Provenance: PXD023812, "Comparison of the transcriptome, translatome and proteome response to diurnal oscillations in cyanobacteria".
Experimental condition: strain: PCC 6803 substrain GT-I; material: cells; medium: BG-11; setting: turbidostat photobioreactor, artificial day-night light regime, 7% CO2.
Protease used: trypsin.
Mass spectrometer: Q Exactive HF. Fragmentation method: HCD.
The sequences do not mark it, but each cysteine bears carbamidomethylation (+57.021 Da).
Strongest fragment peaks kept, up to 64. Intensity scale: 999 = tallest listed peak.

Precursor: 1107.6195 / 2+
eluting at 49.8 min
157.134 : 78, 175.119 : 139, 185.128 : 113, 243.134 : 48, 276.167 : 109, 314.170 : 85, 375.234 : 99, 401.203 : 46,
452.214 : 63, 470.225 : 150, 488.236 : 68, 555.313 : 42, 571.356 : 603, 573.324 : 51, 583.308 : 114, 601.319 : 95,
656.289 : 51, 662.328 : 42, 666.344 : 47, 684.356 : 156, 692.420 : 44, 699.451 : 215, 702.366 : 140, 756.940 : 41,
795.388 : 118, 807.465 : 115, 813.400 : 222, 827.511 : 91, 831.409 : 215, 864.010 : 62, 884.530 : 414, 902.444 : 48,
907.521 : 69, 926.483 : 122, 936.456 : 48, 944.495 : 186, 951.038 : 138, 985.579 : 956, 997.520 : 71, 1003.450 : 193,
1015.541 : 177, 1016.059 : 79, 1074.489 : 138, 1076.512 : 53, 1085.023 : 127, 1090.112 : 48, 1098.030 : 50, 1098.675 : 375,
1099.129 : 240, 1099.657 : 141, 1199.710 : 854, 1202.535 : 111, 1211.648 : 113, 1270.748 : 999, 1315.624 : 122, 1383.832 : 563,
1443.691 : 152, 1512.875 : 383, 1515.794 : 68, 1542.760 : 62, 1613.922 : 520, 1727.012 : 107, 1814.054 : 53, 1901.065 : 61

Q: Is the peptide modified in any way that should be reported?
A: Negative.

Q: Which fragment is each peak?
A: 175.119: y1 +R, 276.167: y2 +T, 375.234: y3 +V, 571.356: y5 +PV, 699.451: y6 +K, 827.511: y7 +Q, 884.530: y8 +G, 985.579: y9 +T, 1199.710: y11 +TI, 1270.748: y12 +A, 1383.832: y13 +L, 692.420: y13^2+, 1512.875: y14 +E, 756.940: y14^2+, 1613.922: y15 +T, 807.465: y15^2+, 1727.012: y16 +L, 864.010: y16^2+, 907.521: y17^2+ +S, 1901.065: y18 +S, 951.038: y18^2+, 185.128: b2 +AL, 314.170: b3 +E, 401.203: b4 +S, 488.236: b5 +S, 601.319: b6 +L, 702.366: b7 +T, 831.409: b8 +E, 944.495: b9 +L, 1515.794: b15, 470.225: b5-H2O, 583.308: b6-H2O, 684.356: b7-H2O, 813.400: b8-H2O, 926.483: b9-H2O, 997.520: b10-H2O, 1211.648: b12-H2O, 157.134: a2, 573.324: a6, 243.134: internal LE

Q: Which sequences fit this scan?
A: ALESSLTELATITGQKPVVTR
Conf.: 0.99
Probably co-isolated: SATGDELVQLQAPEDMNLER [z=2] - 662.328: y5, 1003.450: y8, 1074.489: y9, 1315.624: y11, 1443.691: y12, 1542.760: y13